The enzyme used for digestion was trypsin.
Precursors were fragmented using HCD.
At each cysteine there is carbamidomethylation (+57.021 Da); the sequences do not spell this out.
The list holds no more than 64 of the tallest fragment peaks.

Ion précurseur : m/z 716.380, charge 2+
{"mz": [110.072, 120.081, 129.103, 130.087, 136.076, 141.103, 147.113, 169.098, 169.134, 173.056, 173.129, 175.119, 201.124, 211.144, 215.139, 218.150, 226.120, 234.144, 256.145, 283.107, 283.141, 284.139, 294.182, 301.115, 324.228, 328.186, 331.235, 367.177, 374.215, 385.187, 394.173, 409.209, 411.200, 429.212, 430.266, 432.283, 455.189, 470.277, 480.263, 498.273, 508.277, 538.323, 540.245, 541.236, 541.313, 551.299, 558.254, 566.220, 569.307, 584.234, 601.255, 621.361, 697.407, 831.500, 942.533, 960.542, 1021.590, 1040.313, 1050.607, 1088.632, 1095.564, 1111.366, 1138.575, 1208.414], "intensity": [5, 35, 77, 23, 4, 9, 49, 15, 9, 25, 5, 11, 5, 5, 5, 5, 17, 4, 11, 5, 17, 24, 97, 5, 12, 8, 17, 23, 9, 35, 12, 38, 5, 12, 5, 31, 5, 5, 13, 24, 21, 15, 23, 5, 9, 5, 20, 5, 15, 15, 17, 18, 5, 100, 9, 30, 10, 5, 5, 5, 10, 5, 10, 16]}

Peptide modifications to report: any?
Yes, modified as follows: carbamylation on the N-terminus.

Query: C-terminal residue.
Lysine (K)

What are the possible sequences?
[Carbamyl]-EGNKEPILVDFK
Match probability: 99%

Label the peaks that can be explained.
{"120.081": "immonium F", "129.103": "y(1)-H2O+", "130.087": "y(1)-NH3+", "147.113": "y(1)+", "173.056": "b(1)+", "211.144": "int. PI", "294.182": "y(2)+", "324.228": "int. PIL", "328.186": "int. LVD", "409.209": "y(3)+", "429.212": "int. GNKE", "455.189": "b(4)-NH3+", "508.277": "y(4)+", "538.323": "int. PILVD", "584.234": "b(5)-NH3+", "601.255": "b(5)+", "621.361": "y(5)+", "831.500": "y(7)+", "942.533": "y(8)-H2O+", "960.542": "y(8)+", "1088.632": "y(9)+", "1138.575": "b(10)+"}

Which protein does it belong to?
Protein SON (SON, P18583), residues 2329 to 2340.

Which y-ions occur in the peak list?
y1, y2, y3, y4, y5, y7, y8 and y9.